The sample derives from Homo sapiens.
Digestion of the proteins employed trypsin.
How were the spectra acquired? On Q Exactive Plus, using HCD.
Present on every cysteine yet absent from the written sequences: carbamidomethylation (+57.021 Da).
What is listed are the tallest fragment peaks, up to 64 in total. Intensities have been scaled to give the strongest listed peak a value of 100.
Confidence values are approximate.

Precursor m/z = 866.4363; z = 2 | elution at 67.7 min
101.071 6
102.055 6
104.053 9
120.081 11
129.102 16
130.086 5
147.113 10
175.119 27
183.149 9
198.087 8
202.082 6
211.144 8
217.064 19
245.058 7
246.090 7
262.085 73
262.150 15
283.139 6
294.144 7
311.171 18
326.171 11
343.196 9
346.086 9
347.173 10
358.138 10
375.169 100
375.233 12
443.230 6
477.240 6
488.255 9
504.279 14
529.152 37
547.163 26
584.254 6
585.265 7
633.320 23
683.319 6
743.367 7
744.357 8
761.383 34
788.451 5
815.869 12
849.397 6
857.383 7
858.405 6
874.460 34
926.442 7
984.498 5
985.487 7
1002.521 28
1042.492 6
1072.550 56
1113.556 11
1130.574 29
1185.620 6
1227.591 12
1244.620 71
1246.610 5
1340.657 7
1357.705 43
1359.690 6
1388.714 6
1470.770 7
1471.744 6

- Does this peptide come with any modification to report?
  Yes, the peptide carries oxidation on M1.

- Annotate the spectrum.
  101.071 (imm(Q)) | 102.055 (imm(E)) | 104.053 (imm(M)) | 175.119 (y1) | 198.087 (b2-64) | 245.058 (b2-17) | 262.085 (b2) | 262.150 (y2) | 311.171 (b3-64) | 347.173 (a3) | 358.138 (b3-17) | 375.169 (b3) | 375.233 (y3) | 488.255 (b4) | 504.279 (y4) | 585.265 (b5-17) | 633.320 (y5) | 743.367 (y6-18) | 744.357 (y6-17) | 761.383 (y6) | 858.405 (b7) | 874.460 (y7) | 984.498 (y8-18) | 985.487 (y8-17) | 1002.521 (y8) | 1113.556 (y9-17) | 1130.574 (y9) | 1227.591 (y10-17) | 1244.620 (y10) | 1357.705 (y11)

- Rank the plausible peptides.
  M[Oxidation]NLLNQQIQEELSR
Match probability: 99%